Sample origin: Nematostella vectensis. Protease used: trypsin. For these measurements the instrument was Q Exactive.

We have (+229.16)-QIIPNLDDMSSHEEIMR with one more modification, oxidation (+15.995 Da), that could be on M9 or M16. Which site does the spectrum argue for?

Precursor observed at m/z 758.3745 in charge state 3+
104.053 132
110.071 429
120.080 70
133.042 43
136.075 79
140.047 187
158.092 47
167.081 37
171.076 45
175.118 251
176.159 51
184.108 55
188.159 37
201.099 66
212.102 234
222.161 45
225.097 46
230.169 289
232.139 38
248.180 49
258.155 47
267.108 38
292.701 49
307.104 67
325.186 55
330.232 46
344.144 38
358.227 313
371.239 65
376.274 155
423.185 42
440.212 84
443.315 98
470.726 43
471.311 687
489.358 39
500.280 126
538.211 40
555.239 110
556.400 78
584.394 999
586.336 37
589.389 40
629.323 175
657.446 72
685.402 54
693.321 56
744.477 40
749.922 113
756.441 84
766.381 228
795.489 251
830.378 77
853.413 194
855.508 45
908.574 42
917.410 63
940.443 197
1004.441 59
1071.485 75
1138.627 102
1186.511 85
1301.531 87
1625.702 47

Modified at M16: (+229.16)-QIIPNLDDMSSHEEIM(+15.99)R. A fit to y6+ at 830.378, y7+ at 917.410 and y8+ at 1004.441 is obtained with M16 and not with M9.

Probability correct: 0.99
Matched peaks: 104.05: imm. M | 110.07: imm. H | 158.09: y1-NH3+ | 175.12: y1+ | 184.11: int PN-CO | 212.10: int PN | 225.10: int SH | 230.17: whole tag | 258.16: y2-CH4SO+ | 267.11: int HE | 325.19: int IPN | 330.23: a1+ | 344.14: int LDD | 358.23: b1+ | 371.24: y3-CH4SO+ | 440.21: int PNLD | 443.32: a2+ | 471.31: b2+ | 500.28: y4-CH4SO+ | 555.24: int PNLDD | 556.40: a3+ | 584.39: b3+ | 629.32: y5-CH4SO+ | 693.32: y5+ | 766.38: y6-CH4SO+ | 795.49: b5+ | 830.38: y6+ | 853.41: y7-CH4SO+ | 908.57: b6+ | 917.41: y7+ | 940.44: y8-CH4SO+ | 1004.44: y8+ | 1071.49: y9-CH4SO+ | 1138.63: b8+ | 1186.51: y10-CH4SO+ | 1301.53: y11-CH4SO+